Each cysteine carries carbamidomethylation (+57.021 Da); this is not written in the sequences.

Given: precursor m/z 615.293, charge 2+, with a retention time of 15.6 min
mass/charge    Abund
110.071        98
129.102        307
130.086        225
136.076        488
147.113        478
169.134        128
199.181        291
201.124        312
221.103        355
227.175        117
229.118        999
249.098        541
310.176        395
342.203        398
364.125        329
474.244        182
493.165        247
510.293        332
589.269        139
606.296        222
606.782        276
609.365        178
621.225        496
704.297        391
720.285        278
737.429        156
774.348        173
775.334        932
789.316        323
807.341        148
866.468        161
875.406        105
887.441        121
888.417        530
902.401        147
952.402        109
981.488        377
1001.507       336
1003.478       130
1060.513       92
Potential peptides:
1. (-17.03)-QHDEQVSLYK (99%)
Modifications: cyclisation to pyroglutamate on the N-terminus; Chemical formula: C54H80N14O19; Bond coverage: 8 of 9; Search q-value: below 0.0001; Observed mass: 1228.571 Da
Interpreted peaks:
* 147.11 = y1+
* 310.18 = y2+
* 510.29 = y4+
* 609.37 = y5+
* 737.43 = y6+
* 866.47 = y7+
* 981.49 = y8+
* 249.10 = b2+
* 364.13 = b3+
* 493.17 = b4+
* 621.23 = b5+
* 720.29 = b6+
* 807.34 = b7+
* 129.10 = y1-H2O+
* 130.09 = y1-NH3+
* 789.32 = b7-H2O+
* 902.40 = b8-H2O+
* 221.10 = a2+
* 606.30 = parent-H2O++
* 606.78 = parent-NH3++
* 201.12 = int(SL)
* 110.07 = imm. H
* 136.08 = imm. Y

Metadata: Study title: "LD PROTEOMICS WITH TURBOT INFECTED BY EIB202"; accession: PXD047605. Material from Scophthalmus maximus was analysed. Sample details: material: liver lipid droplets; time: 48 hours post-injection; treatment: PBS injection (control). enzyme=trypsin. These are HCD spectra acquired on Q Exactive HF.